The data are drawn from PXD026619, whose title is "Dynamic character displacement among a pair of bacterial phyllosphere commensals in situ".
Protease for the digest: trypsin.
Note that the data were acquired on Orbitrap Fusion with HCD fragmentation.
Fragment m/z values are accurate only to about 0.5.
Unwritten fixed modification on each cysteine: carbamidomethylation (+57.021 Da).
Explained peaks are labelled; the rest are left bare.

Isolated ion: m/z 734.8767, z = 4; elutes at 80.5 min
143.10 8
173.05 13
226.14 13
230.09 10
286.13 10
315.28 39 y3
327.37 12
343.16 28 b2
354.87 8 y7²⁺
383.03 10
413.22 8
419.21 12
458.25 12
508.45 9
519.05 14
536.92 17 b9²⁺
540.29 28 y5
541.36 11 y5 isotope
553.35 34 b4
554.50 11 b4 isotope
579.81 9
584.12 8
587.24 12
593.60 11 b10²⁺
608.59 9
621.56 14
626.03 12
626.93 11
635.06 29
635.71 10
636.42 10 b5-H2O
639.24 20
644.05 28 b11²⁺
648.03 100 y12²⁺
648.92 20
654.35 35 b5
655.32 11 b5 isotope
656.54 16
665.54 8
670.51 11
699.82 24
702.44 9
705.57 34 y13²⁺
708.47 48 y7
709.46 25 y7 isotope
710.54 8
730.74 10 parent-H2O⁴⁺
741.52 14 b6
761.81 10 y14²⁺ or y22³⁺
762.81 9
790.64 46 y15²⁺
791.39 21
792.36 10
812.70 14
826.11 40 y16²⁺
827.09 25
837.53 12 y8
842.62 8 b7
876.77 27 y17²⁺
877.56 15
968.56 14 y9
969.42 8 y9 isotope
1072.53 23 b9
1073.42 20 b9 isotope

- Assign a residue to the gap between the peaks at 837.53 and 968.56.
  Gap of 131.03 observed, consistent with residue mass 131.04 for methionine (M).

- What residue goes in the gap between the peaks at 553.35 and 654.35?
  A gap of 101.00 fits threonine (T), residue mass 101.05.

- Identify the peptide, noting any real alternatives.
  RWPLTSTDDLTAGLDPTQMEPAPKPAK, 99%

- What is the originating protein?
  2-oxoglutarate dehydrogenase E1 component (sucA, A0A147J5W6, Sphingomonas sanguinis), residues 58 to 84; the same sequence is also encoded elsewhere (other genes: 1).

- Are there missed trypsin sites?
  1 missed, following R1.

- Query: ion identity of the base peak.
  The peak at m/z 648.03 belongs to y12²⁺, i.e. the last 12 residues (PTQMEPAPKPAK), charge 2+.

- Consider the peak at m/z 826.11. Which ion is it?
  m/z 826.11 = y16²⁺; the last 16 residues (AGLDPTQMEPAPKPAK), charge 2+.